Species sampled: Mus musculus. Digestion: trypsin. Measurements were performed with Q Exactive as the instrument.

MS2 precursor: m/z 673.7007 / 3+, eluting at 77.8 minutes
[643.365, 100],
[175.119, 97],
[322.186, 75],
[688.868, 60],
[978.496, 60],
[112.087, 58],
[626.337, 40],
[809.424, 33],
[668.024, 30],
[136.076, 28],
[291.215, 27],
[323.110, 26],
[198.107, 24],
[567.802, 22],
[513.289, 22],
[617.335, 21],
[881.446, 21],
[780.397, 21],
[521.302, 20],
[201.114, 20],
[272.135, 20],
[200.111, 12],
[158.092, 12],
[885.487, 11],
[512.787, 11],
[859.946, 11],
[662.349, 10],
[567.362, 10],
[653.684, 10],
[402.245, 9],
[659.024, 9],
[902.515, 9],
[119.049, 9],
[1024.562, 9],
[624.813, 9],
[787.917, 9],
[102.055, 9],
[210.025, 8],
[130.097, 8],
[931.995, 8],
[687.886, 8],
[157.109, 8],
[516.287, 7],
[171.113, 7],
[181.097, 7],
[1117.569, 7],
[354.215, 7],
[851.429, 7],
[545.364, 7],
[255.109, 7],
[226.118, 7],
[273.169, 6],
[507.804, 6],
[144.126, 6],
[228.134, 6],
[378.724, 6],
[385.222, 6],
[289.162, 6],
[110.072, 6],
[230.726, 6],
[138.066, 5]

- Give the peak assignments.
  175.12 y1 +R, 289.16 y2 +N, 402.25 y3 +L, 516.29 y4 +N, 617.34 y5 +T, 780.40 y6 +Y, 881.45 y7 +T, 978.50 y8 +P, 567.80 y9^2 +R, 688.87 y11^2 +IE, 859.95 y14^2 +NLD, 643.37 b4, 322.19 b4^2, 378.72 b5^2 +I, 885.49 b6 +E, 521.30 b7^2 +R, 809.42 b12^2, 157.11 y1-H2O, 158.09 y1-NH3, 272.14 y2-NH3, 385.22 y3-NH3, 1117.57 y9-NH3, 851.43 y14-NH3^2, 626.34 b4-NH3, 1024.56 b7-NH3, 512.79 b7-NH3^2, 668.02 p-NH3^3, 228.13 internal-NL, 102.06 imm(E), 112.09 imm(R-NH3), 136.08 imm(Y)

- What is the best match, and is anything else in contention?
  [iTRAQ4plex]-RNLDIERPTYTNLNR [high, 99%]

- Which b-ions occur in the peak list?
  b4, b5, b6, b7 and b12.

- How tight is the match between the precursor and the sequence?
  Theory gives m/z 673.6999; the error is then +1.2 ppm.

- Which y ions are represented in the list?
  y1, y2, y3, y4, y5, y6, y7, y8, y9, y11 and y14.